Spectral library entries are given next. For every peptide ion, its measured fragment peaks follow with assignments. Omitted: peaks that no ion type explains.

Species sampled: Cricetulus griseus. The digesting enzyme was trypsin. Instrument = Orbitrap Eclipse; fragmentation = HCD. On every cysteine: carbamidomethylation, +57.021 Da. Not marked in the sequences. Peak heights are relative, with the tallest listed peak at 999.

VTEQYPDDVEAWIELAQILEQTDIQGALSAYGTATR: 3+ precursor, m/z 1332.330
276.167 186 y2
347.200 168 y3
359.158 142 int(TEQ)
448.254 192 y4
458.226 230 b4
505.272 729 y5
556.227 182 int(PDDVE)
593.293 233 a5
603.269 173 b5-H2O
621.288 575 b5
627.264 135 int(PDDVEA)
668.333 688 y6
739.370 379 y7
826.405 976 y8
939.487 477 y9
1010.516 212 y10
1047.461 219 b9
1067.549 999 y11
1195.608 984 y12
1247.553 222 b11
1308.692 360 y13
1406.697 184 y14-NH3
1423.733 298 y14
1433.622 288 b12
1524.787 460 y15
1652.817 398 y16
1781.848 350 y17
1859.848 194 b16
1894.964 421 y18
P(correct): 90%

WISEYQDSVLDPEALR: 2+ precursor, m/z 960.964
159.091 161 immonium W
175.119 103 y1
187.108 81 int(SV)
217.082 59 int(SE)
272.175 663 a2
288.202 61 y2
292.130 92 int(YQ)
300.170 221 b2
359.240 66 y3
380.146 82 int(SEY)
387.203 54 b3
407.154 45 int(YQD)
498.233 65 b4-H2O
585.333 999 y5
700.361 166 y6
813.447 301 y7
912.510 111 y8
999.542 261 y9
1114.565 328 y10
1225.609 52 y11-NH3
1242.627 240 y11
1405.701 187 y12
1534.732 83 y13
1621.766 350 y14
P(correct): 99%